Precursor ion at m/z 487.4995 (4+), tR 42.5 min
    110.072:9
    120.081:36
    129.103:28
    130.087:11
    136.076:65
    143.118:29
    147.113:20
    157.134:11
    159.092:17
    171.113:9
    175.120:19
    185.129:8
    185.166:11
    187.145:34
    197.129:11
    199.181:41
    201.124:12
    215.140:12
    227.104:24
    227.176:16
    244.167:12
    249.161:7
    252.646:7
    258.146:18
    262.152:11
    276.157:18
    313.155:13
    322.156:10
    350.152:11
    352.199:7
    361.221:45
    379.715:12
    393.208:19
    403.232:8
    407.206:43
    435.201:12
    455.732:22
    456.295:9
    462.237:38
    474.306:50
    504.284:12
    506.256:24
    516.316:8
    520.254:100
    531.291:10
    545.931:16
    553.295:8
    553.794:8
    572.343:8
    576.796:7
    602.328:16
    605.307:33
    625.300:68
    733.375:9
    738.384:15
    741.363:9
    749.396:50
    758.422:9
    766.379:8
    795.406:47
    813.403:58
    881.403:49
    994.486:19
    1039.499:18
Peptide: VAHREGYPEIGLYWEK
Match probability: 99%
Close rivals: none
Precursor error: +0.1 ppm
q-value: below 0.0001
Observed mass: 1945.969 Da
Peak assignments:
ion	m/z
immonium H	110.07
y1-H2O	129.10
y1-NH3	130.09
immonium Y	136.08
a2	143.12
y1	147.11
immonium W	159.09
b2	171.11
int PE	227.10
y2-H2O	258.15
y2	276.16
y4++	313.16
int YW-CO	322.16
int YW	350.15
b7++	407.21
b8++	455.73
y3	462.24
b9++	520.25
b10++	576.80
b11++	605.31
y4	625.30
y5	738.38
y6	795.41
b7	813.40
b9	1039.50

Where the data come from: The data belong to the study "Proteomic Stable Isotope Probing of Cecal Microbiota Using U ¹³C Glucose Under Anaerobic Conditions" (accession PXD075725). Cleaved with trypsin. The instrument in this experiment was Orbitrap Fusion Lumos; ions were fragmented by HCD.